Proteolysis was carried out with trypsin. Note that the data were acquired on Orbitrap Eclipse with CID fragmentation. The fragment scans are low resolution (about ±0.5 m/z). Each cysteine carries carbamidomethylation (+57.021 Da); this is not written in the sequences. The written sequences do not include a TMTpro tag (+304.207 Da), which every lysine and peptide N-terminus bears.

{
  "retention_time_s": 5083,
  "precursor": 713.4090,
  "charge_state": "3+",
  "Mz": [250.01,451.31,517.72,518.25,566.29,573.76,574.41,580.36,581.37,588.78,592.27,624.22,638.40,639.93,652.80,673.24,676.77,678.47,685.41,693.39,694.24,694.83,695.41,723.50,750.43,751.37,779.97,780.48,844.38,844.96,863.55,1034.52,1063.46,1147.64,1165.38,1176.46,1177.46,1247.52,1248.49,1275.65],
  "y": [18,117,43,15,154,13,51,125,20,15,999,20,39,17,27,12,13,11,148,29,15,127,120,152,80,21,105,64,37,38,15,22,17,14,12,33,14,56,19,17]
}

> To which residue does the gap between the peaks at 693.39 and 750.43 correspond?
That is a gap of 57.04, so it matches glycine (G) (residue mass 57.02).

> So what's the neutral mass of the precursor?
2137.205 Da, which is the difference m/z − 1.00728 multiplied by 3.

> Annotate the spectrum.
y1 at 451.31 | y2 at 580.36 | y3 at 693.39 | y4 at 750.43 | y5 at 863.55 | b6 at 1034.52 | b6^2 at 517.72 | b7 at 1147.64 | b7^2 at 574.41 | b8 at 1275.65 | b8^2 at 638.40 | b9^2 at 694.83 | b10^2 at 723.50 | b11^2 or y11-H2O^2 at 779.97 | y2 isotope at 581.37 | y4 isotope at 751.37

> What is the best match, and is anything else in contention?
{"EQCVNVLQLGLEK": "99%"}

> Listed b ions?
b6, b7, b8, b9 and b10.

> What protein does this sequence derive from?
Transcriptional regulator, TetR family (KY5_5562c, A0A291QFK3), residues 123 to 135.